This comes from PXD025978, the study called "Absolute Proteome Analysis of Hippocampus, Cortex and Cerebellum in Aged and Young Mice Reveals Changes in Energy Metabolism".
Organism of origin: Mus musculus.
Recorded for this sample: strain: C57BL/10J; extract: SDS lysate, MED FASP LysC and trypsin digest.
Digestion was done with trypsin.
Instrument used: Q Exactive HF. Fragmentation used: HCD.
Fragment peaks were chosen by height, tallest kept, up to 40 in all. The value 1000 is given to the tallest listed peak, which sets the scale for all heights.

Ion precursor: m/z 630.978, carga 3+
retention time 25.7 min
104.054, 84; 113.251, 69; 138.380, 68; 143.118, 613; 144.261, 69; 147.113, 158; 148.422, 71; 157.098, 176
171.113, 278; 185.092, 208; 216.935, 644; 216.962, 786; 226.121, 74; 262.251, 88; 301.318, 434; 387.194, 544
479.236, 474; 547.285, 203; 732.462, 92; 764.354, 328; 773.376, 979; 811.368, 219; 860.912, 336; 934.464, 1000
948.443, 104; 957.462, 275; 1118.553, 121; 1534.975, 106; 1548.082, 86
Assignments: y1+ +K = 147.113; y4+ +ERD = 547.285; y6+ +PE = 773.376; y6++ = 387.194; y8+ +PS = 957.462; y8++ = 479.236; y14++ = 860.912; b2+ +AV = 171.113; b8+ = 934.464; b10+ +PS = 1118.553; a2+ = 143.118; internal-PS-CO = 157.098; internal-PS = 185.092
Putative IDs:
1. AVVYRETDPSPEERDK, 90%
Mods: none
Elemental formula: C80H127N23O30
Protein: Band 4.1-like protein 1 (Epb41l1, Q9Z2H5)
Location: 859-874
Taxon: Mus musculus
Measured neutral mass: 1889.912 Da
Stretches of unproven order: A1-V2, V3-D8, P9-S10, P11-E12, E13-D15